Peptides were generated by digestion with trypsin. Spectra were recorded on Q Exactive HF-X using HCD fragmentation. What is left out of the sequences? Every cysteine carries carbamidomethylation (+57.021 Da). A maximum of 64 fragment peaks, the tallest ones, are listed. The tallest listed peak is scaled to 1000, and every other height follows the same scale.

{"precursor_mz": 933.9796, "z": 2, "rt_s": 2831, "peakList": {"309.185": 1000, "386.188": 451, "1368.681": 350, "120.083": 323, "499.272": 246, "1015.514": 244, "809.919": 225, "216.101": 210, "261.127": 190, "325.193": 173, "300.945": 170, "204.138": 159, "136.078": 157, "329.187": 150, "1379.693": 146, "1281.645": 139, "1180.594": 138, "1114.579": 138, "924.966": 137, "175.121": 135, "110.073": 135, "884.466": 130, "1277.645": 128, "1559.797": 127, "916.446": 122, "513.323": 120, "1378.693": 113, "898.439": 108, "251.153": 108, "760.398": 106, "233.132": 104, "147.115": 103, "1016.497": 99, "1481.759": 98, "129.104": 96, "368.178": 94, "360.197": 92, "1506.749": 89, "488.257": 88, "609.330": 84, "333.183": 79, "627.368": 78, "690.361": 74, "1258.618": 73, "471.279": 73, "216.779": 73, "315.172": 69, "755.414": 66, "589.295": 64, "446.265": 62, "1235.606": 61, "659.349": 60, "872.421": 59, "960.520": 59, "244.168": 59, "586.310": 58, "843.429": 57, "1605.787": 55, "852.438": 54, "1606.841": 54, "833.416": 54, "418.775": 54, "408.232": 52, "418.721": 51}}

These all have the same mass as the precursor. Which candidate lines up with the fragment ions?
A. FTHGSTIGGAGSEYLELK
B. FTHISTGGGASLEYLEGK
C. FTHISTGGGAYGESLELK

Pick B, FTHISTGGGASLEYLEGK. b and y ions with a match: 4 for A, 14 for B and 8 for C.

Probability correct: 0.99
Labelled peaks: y1 at 147.115; y2 at 204.138; y3 at 333.183; y4 at 446.265; y5 at 609.330; y12 at 1180.594; y13 at 1281.645; y14 at 1368.681; y15 at 1481.759; y16++ at 809.919; b3 at 386.188; b4 at 499.272; b5 at 586.310; b11 at 1016.497; b13 at 1258.618; y1-H2O at 129.104; y3-H2O at 315.172; b3-H2O at 368.178; a4 at 471.279; parent-H2O++ at 924.966; internal-TGG at 216.101; internal-GASL at 329.187; Imm-H at 110.073; Imm-F at 120.083; Imm-Y at 136.078